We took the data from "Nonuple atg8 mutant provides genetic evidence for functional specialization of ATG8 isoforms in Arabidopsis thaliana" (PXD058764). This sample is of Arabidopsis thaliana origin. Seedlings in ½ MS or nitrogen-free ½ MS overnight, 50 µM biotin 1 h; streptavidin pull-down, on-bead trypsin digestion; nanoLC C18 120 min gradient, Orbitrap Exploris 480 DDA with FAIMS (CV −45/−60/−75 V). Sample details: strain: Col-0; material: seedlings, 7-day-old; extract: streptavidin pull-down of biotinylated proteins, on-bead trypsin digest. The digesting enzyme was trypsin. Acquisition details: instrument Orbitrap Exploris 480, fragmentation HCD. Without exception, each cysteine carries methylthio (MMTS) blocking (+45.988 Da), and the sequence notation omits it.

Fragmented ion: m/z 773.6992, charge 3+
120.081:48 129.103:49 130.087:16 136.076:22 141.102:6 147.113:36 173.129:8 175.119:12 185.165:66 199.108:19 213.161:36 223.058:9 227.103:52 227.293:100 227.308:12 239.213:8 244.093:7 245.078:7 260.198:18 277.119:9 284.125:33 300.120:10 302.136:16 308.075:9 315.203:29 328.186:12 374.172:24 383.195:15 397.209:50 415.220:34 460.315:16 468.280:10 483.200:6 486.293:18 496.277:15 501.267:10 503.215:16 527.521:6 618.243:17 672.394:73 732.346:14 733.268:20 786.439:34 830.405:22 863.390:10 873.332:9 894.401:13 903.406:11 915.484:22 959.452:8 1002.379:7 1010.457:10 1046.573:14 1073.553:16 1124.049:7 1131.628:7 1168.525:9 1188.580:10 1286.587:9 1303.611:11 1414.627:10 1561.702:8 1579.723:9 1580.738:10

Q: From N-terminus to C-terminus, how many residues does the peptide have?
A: The peptide has 21 residues.

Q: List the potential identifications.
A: {"IVDSVPEFEDDGTENPDSILK": 0.99}

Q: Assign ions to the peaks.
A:
147.113,y1 +K
260.198,y2 +L
460.315,y4 +SI
672.394,y6 +PD
786.439,y7 +N
915.484,y8 +E
1073.553,y10 +GT
1188.580,y11 +D
1303.611,y12 +D
1579.723,y14 +FE
903.406,y16++ +PE
213.161,b2 +IV
328.186,b3 +D
415.220,b4 +S
129.103,y1-H2O
130.087,y1-NH3
1286.587,y12-NH3
1414.627,y13-H2O
1561.702,y14-H2O
894.401,y16-H2O++
397.209,b4-H2O
496.277,b5-H2O
185.165,a2
199.108,int PE-CO
227.103,int PE
244.093,int EN
245.078,int ED
277.119,int EF
284.125,int VDS-H2O
300.120,int PDS
302.136,int VDS
374.172,int PEF
503.215,int PEFE
618.243,int PEFED
733.268,int PEFEDD
120.081,immonium F
1580.738,y14 isotope

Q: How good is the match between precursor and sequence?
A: Computed m/z 773.7007, giving -1.9 ppm error.

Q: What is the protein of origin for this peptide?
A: E3 UFM1-protein ligase 1 homolog (At3g46220, Q9LX73), residues 493 to 513 (other genes whose proteins hold it: 3).

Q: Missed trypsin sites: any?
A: No, none.